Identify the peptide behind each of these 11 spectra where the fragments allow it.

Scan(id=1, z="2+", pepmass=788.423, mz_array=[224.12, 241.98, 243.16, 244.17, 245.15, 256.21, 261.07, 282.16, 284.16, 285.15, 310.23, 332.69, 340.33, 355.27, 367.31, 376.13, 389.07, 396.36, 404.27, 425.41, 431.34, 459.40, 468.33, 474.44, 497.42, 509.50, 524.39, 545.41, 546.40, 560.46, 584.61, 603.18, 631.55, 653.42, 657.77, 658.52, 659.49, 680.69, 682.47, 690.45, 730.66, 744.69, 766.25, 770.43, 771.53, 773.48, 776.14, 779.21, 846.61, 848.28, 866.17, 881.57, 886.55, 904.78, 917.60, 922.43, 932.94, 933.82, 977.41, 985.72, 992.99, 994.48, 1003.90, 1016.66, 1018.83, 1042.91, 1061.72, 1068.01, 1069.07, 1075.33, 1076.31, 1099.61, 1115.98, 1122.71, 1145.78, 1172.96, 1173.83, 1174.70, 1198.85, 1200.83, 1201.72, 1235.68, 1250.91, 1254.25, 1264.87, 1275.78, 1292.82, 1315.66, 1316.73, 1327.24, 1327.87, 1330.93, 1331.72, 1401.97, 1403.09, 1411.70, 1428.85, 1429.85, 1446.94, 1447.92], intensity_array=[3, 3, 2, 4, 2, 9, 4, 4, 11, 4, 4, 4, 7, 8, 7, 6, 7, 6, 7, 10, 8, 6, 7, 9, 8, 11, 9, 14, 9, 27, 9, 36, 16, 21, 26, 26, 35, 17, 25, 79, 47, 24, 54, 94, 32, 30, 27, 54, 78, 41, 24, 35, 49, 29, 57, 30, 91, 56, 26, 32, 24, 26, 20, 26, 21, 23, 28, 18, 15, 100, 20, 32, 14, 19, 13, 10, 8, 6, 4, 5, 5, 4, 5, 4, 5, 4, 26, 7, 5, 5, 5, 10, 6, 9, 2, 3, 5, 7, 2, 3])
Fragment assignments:
690.45 → y6
846.61 → y8
917.60 → y9
779.21 → precursor-H2O 2+
886.55 → b8
730.66 → b6
603.18 → y5
659.49 → b5
560.46 → b4
1292.82 → y12
1016.66 → y10
631.55 → a5
1145.78 → y11
284.16 → b2
1330.93 → b12
1401.97 → b13
256.21 → a2
474.44 → y4
431.34 → b3
459.40 → y9 2+
1275.78 → y12-NH3
1403.09 → b13 13C
Matches:
1) (+57.02)-ILFEVAGVSEEVAR | 70%

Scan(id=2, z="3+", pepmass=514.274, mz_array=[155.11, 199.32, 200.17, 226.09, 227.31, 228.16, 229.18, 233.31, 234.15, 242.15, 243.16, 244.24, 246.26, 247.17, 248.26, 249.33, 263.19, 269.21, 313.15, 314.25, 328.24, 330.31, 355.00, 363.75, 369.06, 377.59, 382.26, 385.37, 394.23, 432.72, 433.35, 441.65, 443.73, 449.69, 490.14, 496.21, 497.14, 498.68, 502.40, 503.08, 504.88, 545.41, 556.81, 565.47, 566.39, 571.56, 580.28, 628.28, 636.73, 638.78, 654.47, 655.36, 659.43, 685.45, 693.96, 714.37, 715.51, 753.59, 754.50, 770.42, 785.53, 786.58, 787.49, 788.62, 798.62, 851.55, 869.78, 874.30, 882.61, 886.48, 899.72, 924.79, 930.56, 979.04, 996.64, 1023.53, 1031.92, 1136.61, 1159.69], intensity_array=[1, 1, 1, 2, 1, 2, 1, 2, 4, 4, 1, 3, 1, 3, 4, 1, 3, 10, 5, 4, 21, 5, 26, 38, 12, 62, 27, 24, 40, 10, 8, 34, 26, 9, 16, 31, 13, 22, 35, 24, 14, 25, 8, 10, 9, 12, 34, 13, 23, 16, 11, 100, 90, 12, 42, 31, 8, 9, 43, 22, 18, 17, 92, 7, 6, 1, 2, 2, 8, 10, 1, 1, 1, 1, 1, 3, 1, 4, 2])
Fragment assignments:
655.36 → b5
787.49 → y6
659.43 → y5
377.59 → b6 2+
754.50 → b6
693.96 → b11 2+
394.23 → y6 2+
441.65 → b7 2+
580.28 → b9 2+
382.26 → y3
443.73 → y7 2+
545.41 → y4
636.73 → b10 2+
498.68 → b8 2+
770.42 → y6-NH3
328.24 → b5 2+
638.78 → y10 2+
571.56 → b9-H2O 2+
269.21 → y2
565.47 → y9 2+
432.72 → b7-H2O 2+
886.48 → y7
882.61 → b7
788.62 → y6 13C
330.31 → y5 2+
248.26 → b2-NH3
247.17 → b2-H2O
1159.69 → b9
Matches:
1) K(+8.01)QFDQVQNYINK(+8.01) | 99%

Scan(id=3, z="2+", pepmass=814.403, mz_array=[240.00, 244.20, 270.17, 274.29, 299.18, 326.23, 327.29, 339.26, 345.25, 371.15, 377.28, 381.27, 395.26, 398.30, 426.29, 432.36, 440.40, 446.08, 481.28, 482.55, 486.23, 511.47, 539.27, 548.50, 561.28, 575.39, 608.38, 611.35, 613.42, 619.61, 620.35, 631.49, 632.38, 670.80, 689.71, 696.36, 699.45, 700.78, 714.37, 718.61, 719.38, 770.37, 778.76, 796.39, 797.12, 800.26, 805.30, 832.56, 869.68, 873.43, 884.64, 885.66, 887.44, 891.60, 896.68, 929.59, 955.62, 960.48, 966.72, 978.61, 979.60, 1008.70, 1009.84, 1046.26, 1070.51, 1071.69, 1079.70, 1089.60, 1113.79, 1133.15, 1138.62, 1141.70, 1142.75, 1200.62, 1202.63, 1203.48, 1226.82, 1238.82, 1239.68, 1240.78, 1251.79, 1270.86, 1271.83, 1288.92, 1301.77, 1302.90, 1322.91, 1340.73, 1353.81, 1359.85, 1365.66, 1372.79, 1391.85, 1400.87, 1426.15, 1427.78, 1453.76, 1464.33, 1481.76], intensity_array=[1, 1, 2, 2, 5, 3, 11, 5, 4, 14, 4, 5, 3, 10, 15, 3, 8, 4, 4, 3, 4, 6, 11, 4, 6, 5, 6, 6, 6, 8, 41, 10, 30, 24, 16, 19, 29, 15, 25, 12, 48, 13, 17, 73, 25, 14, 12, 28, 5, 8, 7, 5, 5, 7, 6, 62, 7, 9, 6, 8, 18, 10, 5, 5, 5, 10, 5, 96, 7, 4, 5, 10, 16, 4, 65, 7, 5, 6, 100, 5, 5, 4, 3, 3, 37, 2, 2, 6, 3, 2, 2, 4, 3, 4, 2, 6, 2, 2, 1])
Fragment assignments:
1239.68 → y10
796.39 → b7
719.38 → y6
620.35 → y10 2+
632.38 → y5
832.56 → y7
714.37 → y12 2+
670.80 → y11 2+
979.60 → y8
1142.75 → y9
371.15 → b4-H2O
805.30 → precursor-H2O 2+
631.49 → b6-H2O
978.61 → b9-H2O
891.60 → b8-H2O
1427.78 → y12
1340.73 → y11
575.39 → y4
1240.78 → y10 13C
486.23 → b5
270.17 → b3-H2O
Matches:
1) SLSTPYFLSGENFR(+10.01) | 99%

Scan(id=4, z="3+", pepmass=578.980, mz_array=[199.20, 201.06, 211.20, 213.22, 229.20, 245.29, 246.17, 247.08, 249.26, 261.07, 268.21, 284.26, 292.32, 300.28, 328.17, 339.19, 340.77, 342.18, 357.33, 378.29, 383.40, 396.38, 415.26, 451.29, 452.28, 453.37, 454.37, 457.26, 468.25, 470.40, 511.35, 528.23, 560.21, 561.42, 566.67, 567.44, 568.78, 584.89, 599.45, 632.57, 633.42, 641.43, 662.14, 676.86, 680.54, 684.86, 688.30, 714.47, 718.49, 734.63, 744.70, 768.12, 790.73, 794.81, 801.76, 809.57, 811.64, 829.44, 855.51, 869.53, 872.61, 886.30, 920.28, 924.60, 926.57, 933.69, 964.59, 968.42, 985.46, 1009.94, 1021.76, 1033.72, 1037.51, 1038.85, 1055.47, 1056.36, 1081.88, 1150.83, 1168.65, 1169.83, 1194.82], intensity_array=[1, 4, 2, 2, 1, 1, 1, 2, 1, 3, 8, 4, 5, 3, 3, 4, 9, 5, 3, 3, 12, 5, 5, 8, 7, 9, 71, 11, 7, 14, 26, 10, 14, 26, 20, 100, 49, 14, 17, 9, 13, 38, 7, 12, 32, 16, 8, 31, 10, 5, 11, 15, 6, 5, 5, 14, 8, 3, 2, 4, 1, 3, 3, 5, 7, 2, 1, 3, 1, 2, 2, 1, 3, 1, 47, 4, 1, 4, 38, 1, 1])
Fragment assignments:
567.44 → y5
454.37 → y4
568.78 → y10 2+
1055.47 → b10
1168.65 → b11
641.43 → b12 2+
680.54 → y6
714.47 → b7
511.35 → y9 2+
599.45 → b6
768.12 → y14 2+
809.57 → y7
584.89 → b11 2+
470.40 → b5
633.42 → y11 2+
676.86 → b13 2+
383.40 → y3
718.49 → y13 2+
528.23 → b10 2+
340.77 → y6 2+
632.57 → b12-H2O 2+
268.21 → y2
926.57 → b9
924.60 → y8
734.63 → b14 2+
1056.36 → b10 13C
284.26 → y5 2+
300.28 → b3
357.33 → b4
1169.83 → b11 13C
Matches:
1) LSVGLEDPDELIADIK(+8.01) | 99%

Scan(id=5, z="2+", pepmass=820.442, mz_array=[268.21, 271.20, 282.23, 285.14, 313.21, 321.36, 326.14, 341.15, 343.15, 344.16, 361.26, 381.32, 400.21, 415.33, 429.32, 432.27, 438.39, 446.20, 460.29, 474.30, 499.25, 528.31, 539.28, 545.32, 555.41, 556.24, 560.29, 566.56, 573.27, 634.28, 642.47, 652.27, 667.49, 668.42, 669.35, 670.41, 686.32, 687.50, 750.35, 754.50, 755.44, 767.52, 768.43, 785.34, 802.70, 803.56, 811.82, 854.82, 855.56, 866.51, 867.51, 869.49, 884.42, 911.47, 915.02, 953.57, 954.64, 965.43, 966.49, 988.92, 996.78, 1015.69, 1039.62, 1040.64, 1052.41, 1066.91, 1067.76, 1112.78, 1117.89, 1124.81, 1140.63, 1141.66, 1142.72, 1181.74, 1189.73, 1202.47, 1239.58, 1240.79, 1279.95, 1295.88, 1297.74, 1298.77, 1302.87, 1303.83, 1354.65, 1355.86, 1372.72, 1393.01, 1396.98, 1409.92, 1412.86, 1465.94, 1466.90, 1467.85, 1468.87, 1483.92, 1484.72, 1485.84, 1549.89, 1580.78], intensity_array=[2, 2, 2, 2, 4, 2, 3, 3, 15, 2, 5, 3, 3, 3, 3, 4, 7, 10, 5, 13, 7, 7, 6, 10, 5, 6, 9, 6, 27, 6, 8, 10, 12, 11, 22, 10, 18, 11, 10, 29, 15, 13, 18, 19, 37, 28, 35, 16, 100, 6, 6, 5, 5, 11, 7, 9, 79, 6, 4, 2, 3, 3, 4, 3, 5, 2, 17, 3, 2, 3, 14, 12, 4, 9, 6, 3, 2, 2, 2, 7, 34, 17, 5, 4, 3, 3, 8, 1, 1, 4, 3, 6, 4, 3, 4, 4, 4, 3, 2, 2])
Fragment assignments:
855.56 → y8
954.64 → y9
811.82 → precursor-H2O 2+
754.50 → y7
573.27 → b5
669.35 → b6-NH3
785.34 → b7
768.43 → b7-NH3
686.32 → b6
1067.76 → y10
755.44 → y7 13C
767.52 → b7-H2O
667.49 → y6
670.41 → b6-NH3 13C
545.32 → a5
1181.74 → y11
1372.72 → b13
438.39 → y4
1295.88 → y12
566.56 → y5
556.24 → b5-NH3
869.49 → b8-NH3
555.41 → b5-H2O
1468.87 → b14-NH3
1409.92 → y13
381.32 → y3
1354.65 → b13-H2O
1485.84 → b14
1202.47 → b11
268.21 → y2
Matches:
1) TENNNLVTSTQGIIK(+8.01) | 99%

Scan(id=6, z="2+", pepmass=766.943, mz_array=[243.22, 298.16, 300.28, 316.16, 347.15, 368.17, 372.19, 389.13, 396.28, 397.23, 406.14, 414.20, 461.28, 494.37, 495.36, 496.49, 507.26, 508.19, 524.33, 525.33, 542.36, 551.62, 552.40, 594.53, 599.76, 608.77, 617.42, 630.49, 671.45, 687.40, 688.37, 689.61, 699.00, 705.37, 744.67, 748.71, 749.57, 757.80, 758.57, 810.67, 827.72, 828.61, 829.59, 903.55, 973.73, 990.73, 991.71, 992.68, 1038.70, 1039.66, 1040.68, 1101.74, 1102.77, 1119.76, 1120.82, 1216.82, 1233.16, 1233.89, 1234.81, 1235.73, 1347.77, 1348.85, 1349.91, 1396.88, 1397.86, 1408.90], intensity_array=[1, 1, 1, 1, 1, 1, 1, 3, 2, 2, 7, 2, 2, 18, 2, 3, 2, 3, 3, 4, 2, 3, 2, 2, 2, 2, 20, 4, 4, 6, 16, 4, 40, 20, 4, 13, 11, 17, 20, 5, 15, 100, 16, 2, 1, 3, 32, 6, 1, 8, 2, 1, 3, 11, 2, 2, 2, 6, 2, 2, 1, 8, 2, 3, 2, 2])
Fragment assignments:
828.61 → y7
699.00 → y11 2+
991.71 → y8
617.42 → y10 2+
705.37 → b5
494.37 → y4
757.80 → precursor-H2O 2+
829.59 → y7 13C
688.37 → b5-NH3
1119.76 → y9
1348.85 → b11
1039.66 → b8
687.40 → b5-H2O
992.68 → y8 13C
1233.89 → y10
810.67 → y7-H2O
525.33 → b4-NH3
630.49 → y5
524.33 → b4-H2O
496.49 → y8 2+
1396.88 → y11
1102.77 → y9-NH3
1120.82 → y9 13C
1234.81 → y10 13C
542.36 → b4
1349.91 → b11 13C
495.36 → y4 13C
903.55 → b7
1040.68 → b8 13C
1397.86 → y11 13C
300.28 → b2
Matches:
1) K(+8.01)YNQYPTK(+8.01)PVIR(+10.01) | 99%

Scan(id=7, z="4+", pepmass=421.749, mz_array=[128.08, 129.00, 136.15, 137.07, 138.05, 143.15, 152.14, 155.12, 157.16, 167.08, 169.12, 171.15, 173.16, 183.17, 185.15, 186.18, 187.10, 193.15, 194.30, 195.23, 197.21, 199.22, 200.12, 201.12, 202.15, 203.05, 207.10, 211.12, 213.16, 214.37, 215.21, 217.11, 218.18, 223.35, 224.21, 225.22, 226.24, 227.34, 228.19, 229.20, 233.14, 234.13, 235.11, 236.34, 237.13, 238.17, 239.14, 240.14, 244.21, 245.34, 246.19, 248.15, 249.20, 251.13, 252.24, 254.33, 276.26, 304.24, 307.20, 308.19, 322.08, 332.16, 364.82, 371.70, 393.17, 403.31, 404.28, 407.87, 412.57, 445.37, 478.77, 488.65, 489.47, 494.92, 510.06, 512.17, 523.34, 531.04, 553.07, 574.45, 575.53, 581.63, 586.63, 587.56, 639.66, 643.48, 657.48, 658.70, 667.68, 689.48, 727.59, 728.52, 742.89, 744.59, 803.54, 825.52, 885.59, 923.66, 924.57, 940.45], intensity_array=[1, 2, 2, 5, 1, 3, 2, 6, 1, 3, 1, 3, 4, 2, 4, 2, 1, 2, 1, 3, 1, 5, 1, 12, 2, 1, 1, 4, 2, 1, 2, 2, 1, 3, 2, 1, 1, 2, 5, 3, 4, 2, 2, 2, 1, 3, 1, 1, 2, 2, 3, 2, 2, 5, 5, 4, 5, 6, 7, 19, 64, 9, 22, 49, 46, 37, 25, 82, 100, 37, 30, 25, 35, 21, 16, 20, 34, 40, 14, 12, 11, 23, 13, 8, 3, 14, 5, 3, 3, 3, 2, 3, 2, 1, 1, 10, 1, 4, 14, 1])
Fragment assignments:
322.08 → a3
371.70 → y7 2+
478.77 → y9 2+
364.82 → b6 2+
512.17 → b9-H2O 2+
643.48 → y6
332.16 → b3-H2O
155.12 → y1
728.52 → b6
136.15 → immonium Y
Matches:
1) EGYLEK(+8.01)DVVPIAAK(+8.01)K(+8.01) | 99%

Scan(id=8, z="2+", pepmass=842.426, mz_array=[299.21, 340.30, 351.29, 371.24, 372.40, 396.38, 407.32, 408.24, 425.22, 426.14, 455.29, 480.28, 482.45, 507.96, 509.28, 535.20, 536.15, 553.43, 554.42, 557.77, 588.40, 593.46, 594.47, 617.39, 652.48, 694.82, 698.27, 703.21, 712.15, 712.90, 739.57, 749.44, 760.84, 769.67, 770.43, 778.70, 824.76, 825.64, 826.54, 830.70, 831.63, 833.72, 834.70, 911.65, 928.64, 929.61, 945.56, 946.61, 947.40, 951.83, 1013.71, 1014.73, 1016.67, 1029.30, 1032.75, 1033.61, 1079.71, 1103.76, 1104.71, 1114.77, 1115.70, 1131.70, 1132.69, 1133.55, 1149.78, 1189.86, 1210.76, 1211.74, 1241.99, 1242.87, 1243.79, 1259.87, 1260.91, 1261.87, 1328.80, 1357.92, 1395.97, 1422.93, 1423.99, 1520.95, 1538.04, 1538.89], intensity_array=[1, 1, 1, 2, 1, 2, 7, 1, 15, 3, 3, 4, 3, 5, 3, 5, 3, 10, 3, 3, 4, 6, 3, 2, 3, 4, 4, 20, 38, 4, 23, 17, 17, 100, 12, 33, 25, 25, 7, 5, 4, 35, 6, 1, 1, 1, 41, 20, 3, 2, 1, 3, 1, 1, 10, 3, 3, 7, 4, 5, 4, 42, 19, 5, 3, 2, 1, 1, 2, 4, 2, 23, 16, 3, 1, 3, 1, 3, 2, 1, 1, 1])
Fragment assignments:
769.67 → b12 2+
1131.70 → b9
945.56 → b7
712.15 → b11 2+
833.72 → precursor-H2O 2+
1259.87 → b10
739.57 → y6
703.21 → b11-H2O 2+
946.61 → b7 13C
1132.69 → b9 13C
1260.91 → b10 13C
425.22 → y3
553.43 → y4
1032.75 → b8
407.32 → y3-H2O
1103.76 → a9
1114.77 → b9-NH3
830.70 → b6
1115.70 → b9-NH3 13C
588.40 → b4
1242.87 → b10-NH3
1422.93 → b11
554.42 → y4 13C
426.14 → y3 13C
1014.73 → b8-H2O
1079.71 → y9-NH3
1033.61 → b8 13C
652.48 → y5
1243.79 → b10-NH3 13C
1423.99 → b11 13C
Matches:
1) (+57.02)-RLFNQNDSVKYDK | 70%

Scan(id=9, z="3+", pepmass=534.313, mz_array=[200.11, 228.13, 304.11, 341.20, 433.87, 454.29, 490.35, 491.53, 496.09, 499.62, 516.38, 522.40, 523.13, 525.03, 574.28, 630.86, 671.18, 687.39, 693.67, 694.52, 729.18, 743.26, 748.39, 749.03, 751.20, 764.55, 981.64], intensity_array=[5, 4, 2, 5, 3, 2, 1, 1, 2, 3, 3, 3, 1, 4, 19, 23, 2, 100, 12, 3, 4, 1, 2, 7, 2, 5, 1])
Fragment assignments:
687.39 → y12 2+
630.86 → y11 2+
574.28 → y10 2+
200.11 → a2
341.20 → b3
228.13 → b2
516.38 → y4-H2O
454.29 → b4
Matches:
1) NILLGVDTQLK(+8.01)NEK(+8.01) | 90%

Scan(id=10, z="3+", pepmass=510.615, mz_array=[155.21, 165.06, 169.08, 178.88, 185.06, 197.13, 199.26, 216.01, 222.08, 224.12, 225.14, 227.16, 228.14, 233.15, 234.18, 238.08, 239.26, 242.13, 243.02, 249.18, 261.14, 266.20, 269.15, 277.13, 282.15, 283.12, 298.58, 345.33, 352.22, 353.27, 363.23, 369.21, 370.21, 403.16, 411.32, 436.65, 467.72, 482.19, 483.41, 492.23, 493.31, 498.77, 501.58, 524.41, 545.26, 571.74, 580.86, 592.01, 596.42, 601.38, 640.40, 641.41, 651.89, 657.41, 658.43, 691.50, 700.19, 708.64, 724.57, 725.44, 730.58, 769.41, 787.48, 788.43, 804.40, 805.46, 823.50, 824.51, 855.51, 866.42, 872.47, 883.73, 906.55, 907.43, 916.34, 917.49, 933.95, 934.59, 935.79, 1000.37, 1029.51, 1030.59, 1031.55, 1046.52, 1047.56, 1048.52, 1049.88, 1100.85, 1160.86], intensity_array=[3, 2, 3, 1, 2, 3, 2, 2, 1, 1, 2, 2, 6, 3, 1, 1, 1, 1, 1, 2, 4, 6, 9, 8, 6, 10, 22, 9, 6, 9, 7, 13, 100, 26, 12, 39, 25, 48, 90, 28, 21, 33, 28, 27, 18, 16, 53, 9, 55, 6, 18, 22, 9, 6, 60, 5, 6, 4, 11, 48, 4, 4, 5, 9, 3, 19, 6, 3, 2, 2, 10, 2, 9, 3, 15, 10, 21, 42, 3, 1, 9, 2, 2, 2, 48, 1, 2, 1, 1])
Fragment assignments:
370.21 → y3
483.41 → y4
658.43 → b6
596.42 → y5
580.86 → b10 2+
1047.56 → b9
725.44 → y6
934.59 → b8
436.65 → y7 2+
524.41 → b9 2+
403.16 → b7 2+
467.72 → b8 2+
805.46 → b7
545.26 → b5
640.40 → b6-H2O
571.74 → b10-H2O 2+
872.47 → y7
283.12 → y2
1029.51 → b9-H2O
353.27 → y3-NH3
651.89 → y11 2+
788.43 → b7-NH3
363.23 → y6 2+
601.38 → y10 2+
228.14 → b2
266.20 → y2-NH3
352.22 → y3-H2O
787.48 → b7-H2O
155.21 → y1
935.79 → b8 13C
1030.59 → b9-H2O 13C
855.51 → y7-NH3
1048.52 → b9 13C
Matches:
1) LNTTDIFEILSQK(+8.01) | 99%

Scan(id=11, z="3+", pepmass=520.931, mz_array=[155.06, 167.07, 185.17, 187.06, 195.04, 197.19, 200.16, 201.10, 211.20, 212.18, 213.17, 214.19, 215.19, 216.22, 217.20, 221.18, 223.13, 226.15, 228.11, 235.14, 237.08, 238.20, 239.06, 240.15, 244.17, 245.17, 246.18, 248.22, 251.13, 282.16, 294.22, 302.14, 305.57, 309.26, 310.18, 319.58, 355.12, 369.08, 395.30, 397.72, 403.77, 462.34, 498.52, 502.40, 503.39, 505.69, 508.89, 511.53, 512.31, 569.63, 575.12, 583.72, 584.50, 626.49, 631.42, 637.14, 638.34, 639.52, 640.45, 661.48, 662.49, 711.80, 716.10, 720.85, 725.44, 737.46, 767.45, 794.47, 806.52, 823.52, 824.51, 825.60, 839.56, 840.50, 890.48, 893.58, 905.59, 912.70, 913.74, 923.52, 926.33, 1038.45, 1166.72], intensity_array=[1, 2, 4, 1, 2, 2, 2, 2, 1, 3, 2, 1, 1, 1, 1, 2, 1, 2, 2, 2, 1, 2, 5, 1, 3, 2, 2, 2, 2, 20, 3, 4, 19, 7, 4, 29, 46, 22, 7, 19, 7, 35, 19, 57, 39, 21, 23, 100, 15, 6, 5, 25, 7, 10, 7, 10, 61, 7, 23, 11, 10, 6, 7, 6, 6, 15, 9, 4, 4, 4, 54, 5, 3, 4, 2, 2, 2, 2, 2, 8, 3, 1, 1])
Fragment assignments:
638.34 → y5 or b6
824.51 → y7
462.34 → y8 2+ or b9 2+
319.58 → b6 2+ or y5 2+
583.72 → b11 2+
640.45 → b12 2+
369.08 → b7 2+
282.16 → y2
397.72 → b8 2+
737.46 → b7
767.45 → y6
631.42 → b12-H2O 2+
403.77 → y7-H2O 2+
395.30 → y3
825.60 → y7 13C
794.47 → b8
185.17 → y1
167.07 → y1-H2O
Matches:
1) R(+10.01)GHGGYVGEDQIPR(+10.01) | 99%

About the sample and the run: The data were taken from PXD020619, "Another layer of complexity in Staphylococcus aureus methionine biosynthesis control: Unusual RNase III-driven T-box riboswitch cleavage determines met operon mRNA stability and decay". Derived from Staphylococcus aureus subsp. aureus str. Newman. Digestion enzyme: trypsin. Low-resolution MS/MS; allow 0.5 m/z on fragment masses.